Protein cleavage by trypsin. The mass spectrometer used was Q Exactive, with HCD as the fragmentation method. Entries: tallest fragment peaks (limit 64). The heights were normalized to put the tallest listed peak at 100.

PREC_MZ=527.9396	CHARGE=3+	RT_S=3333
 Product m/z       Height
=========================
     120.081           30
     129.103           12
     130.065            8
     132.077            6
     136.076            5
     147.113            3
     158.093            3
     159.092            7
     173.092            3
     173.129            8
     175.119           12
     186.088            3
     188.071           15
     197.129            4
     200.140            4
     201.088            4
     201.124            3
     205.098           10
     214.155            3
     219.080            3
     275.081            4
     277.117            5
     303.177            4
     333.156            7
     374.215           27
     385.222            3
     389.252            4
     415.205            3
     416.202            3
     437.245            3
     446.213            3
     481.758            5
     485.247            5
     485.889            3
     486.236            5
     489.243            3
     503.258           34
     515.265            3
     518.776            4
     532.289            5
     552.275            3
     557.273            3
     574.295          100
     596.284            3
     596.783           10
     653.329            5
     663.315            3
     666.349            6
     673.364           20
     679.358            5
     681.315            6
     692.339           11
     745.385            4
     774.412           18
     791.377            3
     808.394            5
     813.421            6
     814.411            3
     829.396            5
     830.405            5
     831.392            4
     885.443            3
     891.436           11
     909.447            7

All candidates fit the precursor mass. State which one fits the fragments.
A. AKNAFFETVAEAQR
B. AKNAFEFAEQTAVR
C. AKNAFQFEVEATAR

Best fit: A

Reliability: confident, 98%
Fragment matches:
175.119,y1
303.177,y2
374.215,y3
503.258,y4
574.295,y5
673.364,y6
774.412,y7
200.140,b2
385.222,b4
532.289,b5
679.358,b6
808.394,b7
909.447,b8
158.093,y1-NH3
485.247,y4-H2O
486.236,y4-NH3
557.273,y5-NH3
885.443,y8-H2O
515.265,b5-NH3
791.377,b7-NH3
891.436,b8-H2O
596.284,b11-NH3 2+
173.092,internal AE-CO
173.129,internal TV-CO
186.088,internal NA
201.088,internal AE
201.124,internal TV
277.117,internal FE
333.156,internal NAF
120.081,Imm-F